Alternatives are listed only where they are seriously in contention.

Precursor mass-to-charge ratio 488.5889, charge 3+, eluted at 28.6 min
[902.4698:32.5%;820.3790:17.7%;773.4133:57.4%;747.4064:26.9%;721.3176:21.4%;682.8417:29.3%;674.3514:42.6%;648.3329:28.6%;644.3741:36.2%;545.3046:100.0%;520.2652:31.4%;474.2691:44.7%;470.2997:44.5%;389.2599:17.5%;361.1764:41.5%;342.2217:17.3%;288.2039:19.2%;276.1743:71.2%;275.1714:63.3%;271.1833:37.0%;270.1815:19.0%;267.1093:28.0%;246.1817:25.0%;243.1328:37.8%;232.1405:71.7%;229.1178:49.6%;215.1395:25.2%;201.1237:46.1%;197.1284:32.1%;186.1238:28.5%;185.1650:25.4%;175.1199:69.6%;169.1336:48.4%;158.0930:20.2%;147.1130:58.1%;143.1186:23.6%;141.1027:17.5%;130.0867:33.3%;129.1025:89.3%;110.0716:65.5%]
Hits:
1) VPVEHEEVAIEGR [0.99]
Modifications: none
Cleavages seen: 11 of 12
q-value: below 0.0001
Observed mass: 1462.745 Da
Residues whose order the peaks leave open: V3-E4
Assigned peaks: 110.0716: immonium H; 158.0930: y1-NH3; 169.1336: a2; 175.1199: y1; 197.1284: b2; 201.1237: internal-VE-CO; 215.1395: internal-IE-CO; 229.1178: internal-VE; 232.1405: y2; 243.1328: internal-IE; 267.1093: internal-EH; 361.1764: y3; 474.2691: y4; 520.2652: y9++; 545.3046: y5; 644.3741: y6; 682.8417: y12++; 721.3176: internal-PVEHEE; 773.4133: y7; 820.3790: b7; 902.4698: y8

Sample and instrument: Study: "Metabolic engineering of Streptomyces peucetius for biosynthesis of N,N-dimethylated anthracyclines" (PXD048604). Organism of origin: Streptomyces peucetius subsp. caesius. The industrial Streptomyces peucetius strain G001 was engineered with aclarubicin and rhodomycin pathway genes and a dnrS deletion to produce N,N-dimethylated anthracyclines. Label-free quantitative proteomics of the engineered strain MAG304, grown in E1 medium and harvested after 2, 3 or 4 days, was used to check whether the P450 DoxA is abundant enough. enzyme=trypsin. These are HCD spectra acquired on Q Exactive HF.